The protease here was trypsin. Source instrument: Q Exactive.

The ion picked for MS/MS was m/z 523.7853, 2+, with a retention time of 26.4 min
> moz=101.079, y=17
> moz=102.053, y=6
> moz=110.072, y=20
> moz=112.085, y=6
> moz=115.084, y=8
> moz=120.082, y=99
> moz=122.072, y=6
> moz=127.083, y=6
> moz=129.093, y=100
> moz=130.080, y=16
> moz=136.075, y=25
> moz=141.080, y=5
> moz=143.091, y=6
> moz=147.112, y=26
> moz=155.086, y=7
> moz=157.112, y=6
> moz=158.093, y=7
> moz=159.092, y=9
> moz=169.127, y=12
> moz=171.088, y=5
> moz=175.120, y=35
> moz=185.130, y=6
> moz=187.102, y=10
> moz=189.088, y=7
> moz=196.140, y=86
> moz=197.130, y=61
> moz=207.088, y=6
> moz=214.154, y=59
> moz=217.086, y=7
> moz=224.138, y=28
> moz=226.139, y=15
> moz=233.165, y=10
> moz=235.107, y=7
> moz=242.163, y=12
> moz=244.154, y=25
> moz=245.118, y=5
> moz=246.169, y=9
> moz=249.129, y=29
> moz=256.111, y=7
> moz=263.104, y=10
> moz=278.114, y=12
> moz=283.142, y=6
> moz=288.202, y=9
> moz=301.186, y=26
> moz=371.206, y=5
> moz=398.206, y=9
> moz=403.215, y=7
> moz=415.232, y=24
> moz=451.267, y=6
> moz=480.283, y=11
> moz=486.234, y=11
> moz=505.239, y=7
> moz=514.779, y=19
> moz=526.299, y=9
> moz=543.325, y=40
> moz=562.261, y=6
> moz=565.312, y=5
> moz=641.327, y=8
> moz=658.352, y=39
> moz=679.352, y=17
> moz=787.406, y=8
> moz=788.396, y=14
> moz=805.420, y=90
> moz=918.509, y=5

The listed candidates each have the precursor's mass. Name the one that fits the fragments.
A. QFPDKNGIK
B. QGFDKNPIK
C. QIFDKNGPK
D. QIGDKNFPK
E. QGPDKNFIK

C, namely QIFDKNGPK.

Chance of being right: 99%
Peak annotations: 120.08 is imm F, 147.11 is y1, 214.15 is a2, 224.14 is b2-H2O, 235.11 is FD-CO internal, 263.10 is FD internal, 301.19 is y3, 371.21 is b3-H2O, 398.21 is y4-NH3, 403.22 is y7++, 415.23 is y4, 486.23 is b4-H2O, 505.24 is FDKN internal, 514.78 is precursor-H2O++, 526.30 is y5-NH3, 543.33 is y5, 641.33 is y6-NH3, 658.35 is y6, 787.41 is y7-H2O, 788.40 is y7-NH3, 805.42 is y7, 918.51 is y8